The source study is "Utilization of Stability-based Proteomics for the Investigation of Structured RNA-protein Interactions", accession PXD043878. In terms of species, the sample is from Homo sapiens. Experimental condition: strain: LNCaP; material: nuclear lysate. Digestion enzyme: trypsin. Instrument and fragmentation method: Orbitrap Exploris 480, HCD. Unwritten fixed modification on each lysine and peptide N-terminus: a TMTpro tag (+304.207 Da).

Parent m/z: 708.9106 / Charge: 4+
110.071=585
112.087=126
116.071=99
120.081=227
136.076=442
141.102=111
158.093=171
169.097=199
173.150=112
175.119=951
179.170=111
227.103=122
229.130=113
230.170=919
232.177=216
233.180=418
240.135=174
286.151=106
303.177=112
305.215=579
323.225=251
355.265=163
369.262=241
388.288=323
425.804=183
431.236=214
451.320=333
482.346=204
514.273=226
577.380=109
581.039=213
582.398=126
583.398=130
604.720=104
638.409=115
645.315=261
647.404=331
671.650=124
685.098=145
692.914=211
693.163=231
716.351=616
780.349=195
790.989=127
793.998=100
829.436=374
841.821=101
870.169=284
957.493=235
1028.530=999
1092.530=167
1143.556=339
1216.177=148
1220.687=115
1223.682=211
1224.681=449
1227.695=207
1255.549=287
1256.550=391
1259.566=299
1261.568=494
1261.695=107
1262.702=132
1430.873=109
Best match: KLLTEKDAQIAM(ox)MQQR 50%; alternatively KLLTEKDAQIAMM(ox)QQR 45%
Too few site-determining ions to place the modification firmly.
Observed mass: 2831.613 Da
Identified fragments, taking the likeliest candidate: [(1028.53, "y9-CH4SO"), (175.12, "y1"), (716.35, "y6-CH4SO"), (305.22, "tag ion"), (829.44, "y7-CH4SO"), (1143.56, "y10-CH4SO"), (647.40, "b9^3"), (645.32, "y5-CH4SO"), (369.26, "b1^2"), (957.49, "y8-CH4SO"), (693.16, "prec-CH4SO^4 iso1"), (431.24, "y3"), (581.04, "b7^3"), (692.91, "prec-CH4SO^4"), (482.35, "b3^2"), (780.35, "y6"), (425.80, "b2^2"), (158.09, "y1-NH3"), (1092.53, "y9"), (685.10, "b10^3"), (112.09, "immonium R-NH3"), (303.18, "y2"), (286.15, "y2-NH3"), (604.72, "b8^3")]